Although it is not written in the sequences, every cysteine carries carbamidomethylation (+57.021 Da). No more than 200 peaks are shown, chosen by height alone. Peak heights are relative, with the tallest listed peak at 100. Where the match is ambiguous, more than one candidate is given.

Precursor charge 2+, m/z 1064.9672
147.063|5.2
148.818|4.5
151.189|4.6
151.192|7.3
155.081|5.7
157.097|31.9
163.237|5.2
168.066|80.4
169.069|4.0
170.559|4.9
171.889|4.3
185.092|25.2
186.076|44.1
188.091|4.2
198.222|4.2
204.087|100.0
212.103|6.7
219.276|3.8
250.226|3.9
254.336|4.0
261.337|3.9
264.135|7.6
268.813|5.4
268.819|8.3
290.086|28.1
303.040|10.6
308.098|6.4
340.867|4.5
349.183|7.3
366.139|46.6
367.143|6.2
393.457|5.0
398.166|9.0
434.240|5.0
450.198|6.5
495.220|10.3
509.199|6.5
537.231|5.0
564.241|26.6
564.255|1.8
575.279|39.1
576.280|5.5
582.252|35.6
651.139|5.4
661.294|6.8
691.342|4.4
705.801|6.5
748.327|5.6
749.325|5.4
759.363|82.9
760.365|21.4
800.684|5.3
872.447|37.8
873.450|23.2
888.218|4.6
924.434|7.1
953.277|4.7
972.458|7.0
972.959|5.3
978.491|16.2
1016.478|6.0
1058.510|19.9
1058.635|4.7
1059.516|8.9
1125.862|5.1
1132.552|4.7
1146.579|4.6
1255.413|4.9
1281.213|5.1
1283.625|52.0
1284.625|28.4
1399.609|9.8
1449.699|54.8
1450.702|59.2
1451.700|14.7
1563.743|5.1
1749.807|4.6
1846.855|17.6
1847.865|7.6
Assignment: SPPGENPS[+79.9663]PQGELPSPESSR
Match probability: 99%
Elemental formula: C85H134N25O37P
Theoretical neutral mass: 2127.9110 Da
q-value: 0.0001
Protein match: Zinc finger protein 496 (ZNF496, Q96IT1)
Measured neutral mass: 2127.920 Da
What each peak is: y3 at 349.183, y5 at 575.279, y7 at 759.363, y8 at 872.447, y10 at 1058.510, y12 at 1283.625, b2 at 185.092, b6 at 582.252, y14-H3PO4 at 1449.699, y15-H3PO4 at 1563.743, y17-H3PO4 at 1749.807, y18-H3PO4 at 1846.855, y19-H3PO4²⁺ at 972.458, b3-H2O at 264.135, b5-H2O at 450.198, b6-H2O at 564.241, b7-H2O at 661.294, b8-H3PO4 at 748.327, a2 at 157.097, internal PG at 155.081, internal NP at 212.103, internal PGEN at 398.166, internal PPGEN at 495.220, y5+i at 576.280, b8-H3PO4+i at 749.325, y7+i at 760.365, y8+i at 873.450, y19-H3PO4²⁺+i at 972.959, y10+i at 1059.516, y12+i at 1284.625, y14-H3PO4+i at 1450.702, y14-H3PO4+2i at 1451.700, y18-H3PO4+i at 1847.865

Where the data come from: Derived from Homo sapiens. Experimental condition: strain: U2OS expressing HA-RelA; material: HA-RelA immunoprecipitate from cell lysate; genotype: stable HA-RelA expression; extract: TiO2 phosphopeptide enrichment; medium: DMEM with 10% fetal bovine serum. Digestion: trypsin. Instrument: Q Exactive HF, CID.